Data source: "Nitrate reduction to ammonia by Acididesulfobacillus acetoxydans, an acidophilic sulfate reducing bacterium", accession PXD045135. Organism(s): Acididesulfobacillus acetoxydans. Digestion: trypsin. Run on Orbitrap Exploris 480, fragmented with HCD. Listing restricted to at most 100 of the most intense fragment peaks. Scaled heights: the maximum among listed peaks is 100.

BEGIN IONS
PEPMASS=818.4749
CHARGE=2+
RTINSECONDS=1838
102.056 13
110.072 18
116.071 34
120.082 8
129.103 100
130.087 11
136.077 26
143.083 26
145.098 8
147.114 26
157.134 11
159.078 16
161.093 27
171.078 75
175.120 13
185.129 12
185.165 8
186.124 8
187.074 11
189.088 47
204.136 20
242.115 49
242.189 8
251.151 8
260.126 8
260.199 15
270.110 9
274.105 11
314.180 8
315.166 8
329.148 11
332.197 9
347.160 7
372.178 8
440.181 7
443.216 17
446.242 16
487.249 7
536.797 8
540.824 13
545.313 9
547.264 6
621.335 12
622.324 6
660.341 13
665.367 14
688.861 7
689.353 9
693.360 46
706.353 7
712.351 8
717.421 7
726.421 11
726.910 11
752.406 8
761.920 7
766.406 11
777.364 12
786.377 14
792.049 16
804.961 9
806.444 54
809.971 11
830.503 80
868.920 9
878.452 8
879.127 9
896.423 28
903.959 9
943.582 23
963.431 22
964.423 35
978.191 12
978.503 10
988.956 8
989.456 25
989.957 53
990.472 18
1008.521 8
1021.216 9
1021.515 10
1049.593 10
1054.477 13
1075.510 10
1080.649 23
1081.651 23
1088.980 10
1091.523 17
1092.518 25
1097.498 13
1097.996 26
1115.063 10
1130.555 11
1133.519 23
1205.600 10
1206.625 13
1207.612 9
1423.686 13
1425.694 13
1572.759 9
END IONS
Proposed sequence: LAEELHLPSVSTVLK
Certainty: near certain, 99%
Elemental formula: C74H126N18O23; Share of listed intensity explained: 31%; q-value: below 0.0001; Protein match: Electron transfer flavoprotein subunit beta (DEACI_0459, A0A8S0X370); Residues: 131-145; Species: Acididesulfobacillus acetoxydans; Measured neutral mass: 1634.935 Da
Ion assignments: 147.114 (y1) | 260.199 (y2) | 830.503 (y8) | 943.582 (y9) | 1080.649 (y10) | 540.824 (y10++) | 726.421 (y13++) | 185.129 (b2) | 443.216 (b4) | 693.360 (b6) | 806.444 (b7) | 129.103 (y1-H2O) | 130.087 (y1-NH3) | 242.189 (y2-H2O) | 157.134 (a2) | 665.367 (a6) | 809.971 (p-NH3++) | 372.178 (internal-EEL) | 102.056 (Imm-E) | 110.072 (Imm-H) | 1081.651 (y10 13C)
Probably mixed in: STASEGEGYFSMIKGMDDVNQGK [z=3] - 189.088 (b2) | 204.136 (y2) | 260.126 (b3) | 332.197 (y3) | 347.160 (b4) | 963.431 (y9) | 1091.523 (y10)